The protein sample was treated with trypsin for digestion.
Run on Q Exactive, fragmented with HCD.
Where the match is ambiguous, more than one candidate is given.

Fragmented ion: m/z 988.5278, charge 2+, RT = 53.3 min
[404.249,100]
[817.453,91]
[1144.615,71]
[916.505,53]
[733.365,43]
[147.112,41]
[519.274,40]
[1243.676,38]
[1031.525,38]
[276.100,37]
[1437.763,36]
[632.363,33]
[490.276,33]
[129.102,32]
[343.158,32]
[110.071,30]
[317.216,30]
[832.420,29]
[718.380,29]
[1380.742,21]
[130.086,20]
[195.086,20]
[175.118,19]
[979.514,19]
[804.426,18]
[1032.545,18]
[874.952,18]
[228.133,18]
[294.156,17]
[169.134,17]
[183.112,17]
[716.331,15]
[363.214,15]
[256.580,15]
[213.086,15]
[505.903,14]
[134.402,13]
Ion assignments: 110.071 (immonium H), 129.102 (y1-H2O), 130.086 (y1-NH3), 147.112 (y1), 195.086 (internal-GH), 213.086 (internal-DP), 228.133 (b2), 294.156 (internal-VGH), 317.216 (y3), 343.158 (b3), 404.249 (y4), 490.276 (internal-PVGHV), 519.274 (y5), 632.363 (y6), 716.331 (b7-NH3), 733.365 (b7), 817.453 (y16++), 832.420 (b8), 874.952 (y17++), 916.505 (y9), 979.514 (prec-H2O++), 1031.525 (y10), 1144.615 (y11), 1243.676 (y12), 1380.742 (y13), 1437.763 (y14)
Hits:
  LNDPVGHVLDGNLLDSGLK (0.99)
Formula: C86H142N24O29 | Calculated mass: 1975.0375 Da | Precursor mass error: +1.8 ppm | Matched intensity: 81%